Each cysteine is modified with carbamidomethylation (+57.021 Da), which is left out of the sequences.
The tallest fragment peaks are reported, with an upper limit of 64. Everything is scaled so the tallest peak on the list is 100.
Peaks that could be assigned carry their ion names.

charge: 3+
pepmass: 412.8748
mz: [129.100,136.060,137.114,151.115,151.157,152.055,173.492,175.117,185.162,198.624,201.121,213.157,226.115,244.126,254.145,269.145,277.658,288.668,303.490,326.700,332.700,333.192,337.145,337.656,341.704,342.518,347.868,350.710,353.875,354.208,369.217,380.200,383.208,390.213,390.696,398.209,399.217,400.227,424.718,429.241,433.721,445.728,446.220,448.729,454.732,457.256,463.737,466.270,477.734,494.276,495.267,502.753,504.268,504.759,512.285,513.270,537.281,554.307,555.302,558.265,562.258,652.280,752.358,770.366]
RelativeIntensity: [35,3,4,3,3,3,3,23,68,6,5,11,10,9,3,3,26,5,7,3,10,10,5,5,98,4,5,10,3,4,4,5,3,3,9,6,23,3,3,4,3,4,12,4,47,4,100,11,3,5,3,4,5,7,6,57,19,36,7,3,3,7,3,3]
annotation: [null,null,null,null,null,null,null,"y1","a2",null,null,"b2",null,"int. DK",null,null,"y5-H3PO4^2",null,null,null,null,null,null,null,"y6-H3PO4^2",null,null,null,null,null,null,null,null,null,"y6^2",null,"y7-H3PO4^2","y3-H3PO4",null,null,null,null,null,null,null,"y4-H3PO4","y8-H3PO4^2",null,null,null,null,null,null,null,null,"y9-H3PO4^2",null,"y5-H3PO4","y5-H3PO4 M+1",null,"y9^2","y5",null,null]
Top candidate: LVEDKPGS[Phospho]RR (secure, 99%)
Modifications: phosphorylation on S8
Molecular formula: C48H86N17O19P
Precursor error: +0.2 ppm
Backbone bonds with an ion: 5 of 9
Source protein: Serine/arginine-rich splicing factor 4 (SRSF4, Q08170)
Residues: 172-181
Species: Homo sapiens
Measured neutral mass: 1235.603 Da
Stretches of unproven order: E3-D4, P6-R9

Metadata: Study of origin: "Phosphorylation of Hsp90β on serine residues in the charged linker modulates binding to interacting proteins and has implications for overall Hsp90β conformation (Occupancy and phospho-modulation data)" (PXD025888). The analysed material came from Homo sapiens. The mass spectrometer was Orbitrap Fusion.